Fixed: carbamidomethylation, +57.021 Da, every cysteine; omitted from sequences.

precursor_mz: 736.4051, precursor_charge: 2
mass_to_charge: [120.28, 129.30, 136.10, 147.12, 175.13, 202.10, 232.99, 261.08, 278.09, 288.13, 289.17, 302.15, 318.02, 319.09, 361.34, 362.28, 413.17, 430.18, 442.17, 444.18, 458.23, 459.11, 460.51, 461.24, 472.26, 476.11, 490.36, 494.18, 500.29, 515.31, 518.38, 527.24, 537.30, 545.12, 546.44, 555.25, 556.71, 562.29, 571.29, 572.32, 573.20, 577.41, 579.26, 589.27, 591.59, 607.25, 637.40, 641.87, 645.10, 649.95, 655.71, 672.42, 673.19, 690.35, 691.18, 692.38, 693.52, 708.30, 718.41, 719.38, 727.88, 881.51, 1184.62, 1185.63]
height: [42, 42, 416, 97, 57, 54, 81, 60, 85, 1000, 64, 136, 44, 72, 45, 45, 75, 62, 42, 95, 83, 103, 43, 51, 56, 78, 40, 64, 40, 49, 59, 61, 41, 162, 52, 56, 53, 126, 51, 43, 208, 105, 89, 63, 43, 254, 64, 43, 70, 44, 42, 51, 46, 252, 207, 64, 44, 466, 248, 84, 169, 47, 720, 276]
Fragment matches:
mz,ion
175.13,y1
288.13,y2
500.29,y4
881.51,y8
672.42,y12^2+
1184.62,b11
444.18,b4-H2O
573.20,b5-H2O
136.10,immonium Y
1185.63,b11 13C
Best match: KVYAEAPGRPDIR (0.90)
Elemental formula: C65H106N20O19
Theoretical neutral mass: 1470.7943 Da
Bond coverage: 5 of 12
Source protein: Phosphomethylpyrimidine synthase (thiC, B7KV83)
Residues: 28-40
Protein's organism: Methylorubrum extorquens
Observed mass: 1470.796 Da
Order taken from the database: V2-E5, A6-R9, P10-D11

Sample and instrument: The specimen is from Methylorubrum extorquens PA1. Sample details: strain: PA1; material: bacterial cells. The protease used was trypsin. The measurements used Orbitrap Fusion as the mass spectrometer and HCD for fragmentation. Low-resolution MS/MS; allow 0.5 m/z on fragment masses.